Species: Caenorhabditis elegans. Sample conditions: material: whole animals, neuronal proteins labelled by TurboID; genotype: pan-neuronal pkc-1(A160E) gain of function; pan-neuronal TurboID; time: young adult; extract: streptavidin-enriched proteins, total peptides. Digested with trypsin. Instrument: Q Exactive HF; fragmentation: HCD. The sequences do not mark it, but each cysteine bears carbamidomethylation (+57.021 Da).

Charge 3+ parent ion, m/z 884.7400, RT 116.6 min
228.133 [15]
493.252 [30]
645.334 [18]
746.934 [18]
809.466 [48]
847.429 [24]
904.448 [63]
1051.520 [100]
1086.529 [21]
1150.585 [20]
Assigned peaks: y6 = 645.334; y8 = 847.429; y9 = 904.448; y10 = 1051.520; y11 = 1150.585; b4 = 493.252; internal LN = 228.133
Interpretation: NQHIPVYCGSCWVFGTTGALNDR
Probability: 90%
Elemental formula: C115H170N34O35S2
Precursor mass error: -1.0 ppm
Bond coverage: 6 of 22
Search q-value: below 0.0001
Protein: cathepsin X (cpz-2, P92005)
Location: 241-263
Order not fixed by the main ion series: N1-I4, P5-W12, G18-R23